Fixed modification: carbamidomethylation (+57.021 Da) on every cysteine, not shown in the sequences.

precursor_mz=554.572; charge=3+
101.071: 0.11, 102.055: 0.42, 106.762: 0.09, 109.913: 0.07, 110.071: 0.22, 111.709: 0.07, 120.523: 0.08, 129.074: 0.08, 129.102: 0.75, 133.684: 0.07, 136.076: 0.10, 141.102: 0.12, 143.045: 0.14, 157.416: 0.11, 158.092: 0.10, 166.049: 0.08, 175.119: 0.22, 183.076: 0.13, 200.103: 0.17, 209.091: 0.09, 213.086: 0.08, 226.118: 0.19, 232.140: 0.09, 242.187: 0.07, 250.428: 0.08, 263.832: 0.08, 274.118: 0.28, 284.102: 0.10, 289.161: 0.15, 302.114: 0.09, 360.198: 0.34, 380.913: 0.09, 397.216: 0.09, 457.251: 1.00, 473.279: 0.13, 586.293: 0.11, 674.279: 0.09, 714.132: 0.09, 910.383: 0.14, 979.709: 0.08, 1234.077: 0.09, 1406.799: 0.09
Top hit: DWDKESEGEEPAGGR
Confidence: confident
Modified residues: none; Elemental formula: C68H100N20O29; Bonds covered: 8 of 14; From protein: RRP15-like protein (Rrp15, Q9CYX7); Precursor neutral mass: 1660.694 Da
Assignments: imm. E (102.055) | y1-NH3 (158.092) | y1 (175.119) | internal-PAG (226.118) | y2 (232.140) | a2 (274.118) | b2-H2O (284.102) | y3 (289.161) | b2 (302.114) | y4 (360.198) | y5 (457.251) | y6 (586.293) | b5 (674.279)

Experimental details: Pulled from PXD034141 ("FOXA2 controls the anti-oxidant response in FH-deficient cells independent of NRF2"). The biological material was derived from Mus musculus. Sample details: strain: Fh1-/- clone 1 cell line; material: cells; genotype: Fh1 knockout; time: 48 hours culture; extract: RIME immunoprecipitation, on-bead tryptic digest. Peptides were produced with trypsin as the protease. The fragmentation method was HCD, and the measurements were made on Q Exactive HF.